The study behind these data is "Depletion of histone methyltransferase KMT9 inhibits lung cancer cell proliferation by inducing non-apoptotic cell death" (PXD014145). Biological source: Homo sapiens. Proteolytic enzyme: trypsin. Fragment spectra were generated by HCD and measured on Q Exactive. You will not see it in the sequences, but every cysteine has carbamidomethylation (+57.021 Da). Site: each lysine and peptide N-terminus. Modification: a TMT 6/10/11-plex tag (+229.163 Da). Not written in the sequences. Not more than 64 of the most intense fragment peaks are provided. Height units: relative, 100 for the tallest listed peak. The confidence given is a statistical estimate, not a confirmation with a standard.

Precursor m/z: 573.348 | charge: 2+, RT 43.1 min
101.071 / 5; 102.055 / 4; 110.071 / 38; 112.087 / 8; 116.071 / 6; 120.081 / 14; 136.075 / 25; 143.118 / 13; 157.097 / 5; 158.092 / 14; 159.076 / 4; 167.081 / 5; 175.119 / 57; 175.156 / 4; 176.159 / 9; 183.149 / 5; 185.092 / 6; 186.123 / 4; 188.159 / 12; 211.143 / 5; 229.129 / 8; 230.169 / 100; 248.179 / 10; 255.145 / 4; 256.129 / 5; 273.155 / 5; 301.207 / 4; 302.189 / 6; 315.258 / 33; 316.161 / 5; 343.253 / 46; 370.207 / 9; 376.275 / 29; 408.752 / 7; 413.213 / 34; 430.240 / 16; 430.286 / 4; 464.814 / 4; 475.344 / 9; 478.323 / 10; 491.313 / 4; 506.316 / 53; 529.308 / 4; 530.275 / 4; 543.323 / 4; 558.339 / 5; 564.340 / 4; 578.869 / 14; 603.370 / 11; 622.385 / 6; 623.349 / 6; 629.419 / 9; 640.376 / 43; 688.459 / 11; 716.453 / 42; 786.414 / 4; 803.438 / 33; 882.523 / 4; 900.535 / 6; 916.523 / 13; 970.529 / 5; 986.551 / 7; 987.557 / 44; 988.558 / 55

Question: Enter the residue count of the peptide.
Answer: Residues: 8.

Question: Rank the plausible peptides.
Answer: LYPLPSAR
Estimated probability: 99%

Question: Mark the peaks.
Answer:
230.169: whole tag
175.119: y1
506.316: b2
343.253: b1
640.376: y6
716.453: b4
413.213: y4-NH3
803.438: y7
315.258: a1
136.075: Y immonium
430.240: y4
158.092: y1-NH3
688.459: a4
603.370: b3
478.323: a2
112.087: R-NH3 immonium
229.129: y2-NH3
900.535: b6
185.092: internal PS
623.349: y6-NH3
167.081: internal PS-H2O
183.149: internal PL-CO
316.161: y3-NH3
211.143: internal PL
256.129: internal PSA
157.097: internal PS-CO
543.323: y5
786.414: y7-NH3
159.076: internal SA
564.340: p-H2O²⁺
882.523: b6-H2O

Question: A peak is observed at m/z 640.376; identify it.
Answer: It is y6 at m/z 640.376: the last 6 residues (PLPSAR), charge 1+.

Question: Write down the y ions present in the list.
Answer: y1, y4, y5, y6 and y7.

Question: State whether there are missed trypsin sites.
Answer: No missed sites.